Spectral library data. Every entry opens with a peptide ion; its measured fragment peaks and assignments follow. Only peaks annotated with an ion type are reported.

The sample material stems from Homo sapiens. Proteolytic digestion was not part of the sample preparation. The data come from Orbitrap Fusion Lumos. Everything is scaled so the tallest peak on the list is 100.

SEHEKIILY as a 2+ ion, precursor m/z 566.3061
pic 110.072 / 3 "immonium H"; pic 136.076 / 6 "immonium Y"; pic 182.082 / 18 "y1"; pic 189.088 / 5 "a2"; pic 199.181 / 6 "internal-II-28"; pic 217.083 / 3 "b2";
pic 227.176 / 7 "internal-II"; pic 267.110 / 2 "internal-EH"; pic 295.166 / 25 "y2"; pic 336.131 / 2 "b3-18"; pic 354.142 / 7 "b3"; pic 395.205 / 2 "internal-HEK";
pic 483.185 / 11 "b4"; pic 484.314 / 1 "internal-EKII"; pic 508.289 / 2 "internal-HEKI"; pic 611.280 / 15 "b5"; pic 649.430 / 3 "y5"; pic 696.370 / 9 "a6";
pic 706.355 / 16 "b6-18"; pic 724.365 / 48 "b6"; pic 778.474 / 6 "y6"; pic 809.454 / 52 "a7"; pic 819.438 / 3 "b7-18"; pic 837.449 / 100 "b7";
pic 915.532 / 44 "y7"; pic 922.540 / 79 "a8"; pic 932.523 / 2 "b8-18"; pic 950.533 / 48 "b8"; pic 1044.576 / 2 "y8"; pic 1131.607 / 69 "prec"
Estimated probability: 99%

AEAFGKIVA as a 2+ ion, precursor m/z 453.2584
pic 102.055 / 11 "immonium E"; pic 120.081 / 8 "immonium F"; pic 173.093 / 95 "a2"; pic 185.165 / 2 "internal-IV-28"; pic 186.124 / 27 "internal-GK"; pic 189.124 / 9 "y2";
pic 191.118 / 10 "internal-AF-28"; pic 201.088 / 100 "b2"; pic 213.160 / 3 "internal-IV"; pic 219.113 / 5 "internal-AF"; pic 272.125 / 26 "b3"; pic 299.209 / 7 "internal-GKI";
pic 302.208 / 2 "y3"; pic 333.193 / 17 "internal-FGK"; pic 341.256 / 2 "internal-KIV"; pic 391.199 / 5 "a4"; pic 398.277 / 11 "internal-GKIV"; pic 404.230 / 22 "internal-AFGK";
pic 419.194 / 4 "b4"; pic 430.304 / 5 "y4"; pic 446.278 / 24 "internal-FGKI"; pic 476.215 / 4 "b5"; pic 487.325 / 39 "y5"; pic 586.300 / 2 "b6-18";
pic 604.311 / 16 "b6"; pic 634.394 / 40 "y6"; pic 689.400 / 9 "a7"; pic 699.385 / 10 "b7-18"; pic 705.432 / 61 "y7"; pic 717.396 / 58 "b7";
pic 788.470 / 6 "a8"; pic 816.464 / 16 "b8"; pic 834.475 / 3 "y8"
Estimated probability: 99%

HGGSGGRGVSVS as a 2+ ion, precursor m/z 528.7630
pic 110.072 / 6 "immonium H"; pic 195.088 / 4 "b2"; pic 765.377 / 1 "b9"; pic 805.419 / 1 "y9"; pic 852.409 / 3 "b10"; pic 862.440 / 8 "y10";
pic 919.462 / 21 "y11"; pic 923.487 / 2 "a11"; pic 933.467 / 2 "b11-18"; pic 951.478 / 6 "b11"; pic 1056.521 / 100 "prec"
Estimated probability: 99%